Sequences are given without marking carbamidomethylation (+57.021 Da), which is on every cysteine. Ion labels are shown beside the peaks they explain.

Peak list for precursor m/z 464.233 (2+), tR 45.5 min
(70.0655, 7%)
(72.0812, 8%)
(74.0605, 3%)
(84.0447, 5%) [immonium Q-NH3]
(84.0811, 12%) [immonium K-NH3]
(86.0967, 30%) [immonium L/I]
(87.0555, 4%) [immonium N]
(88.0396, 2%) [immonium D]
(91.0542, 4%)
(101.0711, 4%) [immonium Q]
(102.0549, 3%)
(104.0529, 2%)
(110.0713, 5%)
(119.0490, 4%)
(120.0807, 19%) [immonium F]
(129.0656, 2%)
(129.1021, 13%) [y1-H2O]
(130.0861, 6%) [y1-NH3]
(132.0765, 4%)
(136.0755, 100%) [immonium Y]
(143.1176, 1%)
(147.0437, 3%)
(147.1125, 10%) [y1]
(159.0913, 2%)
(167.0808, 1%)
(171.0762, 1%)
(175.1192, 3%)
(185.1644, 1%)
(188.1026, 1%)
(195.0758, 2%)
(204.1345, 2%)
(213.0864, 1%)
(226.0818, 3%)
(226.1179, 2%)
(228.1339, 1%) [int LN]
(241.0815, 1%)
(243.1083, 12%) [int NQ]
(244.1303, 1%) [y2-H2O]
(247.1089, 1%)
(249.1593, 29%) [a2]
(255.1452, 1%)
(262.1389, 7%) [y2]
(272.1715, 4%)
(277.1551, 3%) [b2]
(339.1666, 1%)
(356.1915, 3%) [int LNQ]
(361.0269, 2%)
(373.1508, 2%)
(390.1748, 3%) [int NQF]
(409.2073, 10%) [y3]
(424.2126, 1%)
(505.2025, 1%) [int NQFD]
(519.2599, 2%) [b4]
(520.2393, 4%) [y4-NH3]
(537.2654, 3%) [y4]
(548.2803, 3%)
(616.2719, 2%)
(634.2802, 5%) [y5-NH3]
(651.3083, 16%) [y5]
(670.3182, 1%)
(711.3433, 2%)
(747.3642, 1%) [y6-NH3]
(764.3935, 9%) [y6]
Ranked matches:
1. YLNQFDK (0.99)
Elemental formula: C43H62N10O13; Intensity explained: 78%; Bond coverage: 6 of 6; From protein: 1,4-alpha-glucan branching enzyme (MEDL_23370, A0A8S3RKR2); Organism: Mytilus edulis; Precursor neutral mass: 926.451 Da; Order not fixed by the main ion series: none

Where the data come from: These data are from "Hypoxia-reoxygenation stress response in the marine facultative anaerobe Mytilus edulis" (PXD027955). The sample is from Mytilus edulis. Conditions of this sample: material: digestive gland mitochondria; extract: phosphoprotein enrichment; treatment: hypoxia-reoxygenation (10 min anoxia, 15 min reoxygenation). Digestion was done with trypsin. Spectra from Q Exactive.